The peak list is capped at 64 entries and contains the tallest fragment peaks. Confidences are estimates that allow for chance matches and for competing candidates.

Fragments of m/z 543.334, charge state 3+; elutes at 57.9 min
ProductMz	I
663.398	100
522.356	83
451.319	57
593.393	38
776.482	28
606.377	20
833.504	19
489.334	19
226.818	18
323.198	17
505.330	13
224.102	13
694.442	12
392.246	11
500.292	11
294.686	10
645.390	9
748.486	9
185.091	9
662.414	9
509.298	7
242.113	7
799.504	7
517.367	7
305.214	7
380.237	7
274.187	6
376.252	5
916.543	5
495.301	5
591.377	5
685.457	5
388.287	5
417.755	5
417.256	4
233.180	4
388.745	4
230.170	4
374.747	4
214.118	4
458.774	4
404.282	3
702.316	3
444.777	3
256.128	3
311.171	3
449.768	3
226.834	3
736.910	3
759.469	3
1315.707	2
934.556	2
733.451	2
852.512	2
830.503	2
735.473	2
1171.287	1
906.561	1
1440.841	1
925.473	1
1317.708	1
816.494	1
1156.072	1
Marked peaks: 305.214 (tag ion); 392.246 (b1); 417.755 (y6-H2O²⁺); 451.319 (y1); 505.330 (b2); 522.356 (y2); 593.393 (y3); 606.377 (b3); 645.390 (b4-H2O); 663.398 (b4); 694.442 (y4); 748.486 (a5); 776.482 (b5); 833.504 (b6); 852.512 (y6); 906.561 (a7); 916.543 (b7-H2O); 934.556 (b7)
What it could be:
  (+304.21)-SLTGIGTTAAK(+304.21) - 99%
Mods: a TMTpro tag on the N-terminus and a TMTpro tag on K11
Theoretical neutral mass: 1626.9802 Da
Explained intensity: 63%
Backbone bonds with an ion: 10 of 10
Source protein: Uncharacterized protein (Bd2738, Q6MJN4)
Position in protein: 57-67
Organism: Bdellovibrio bacteriovorus
Residues the ladder does not order: none

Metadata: The sample was taken from Bdellovibrio bacteriovorus HD100. The sample: strain: HD100 and K-12 MG1655; material: cell pellet; genotype: wild type; medium: Ca/HEPES buffer. The protease used was trypsin. The mass spectrometer used for acquisition was Orbitrap Fusion Lumos.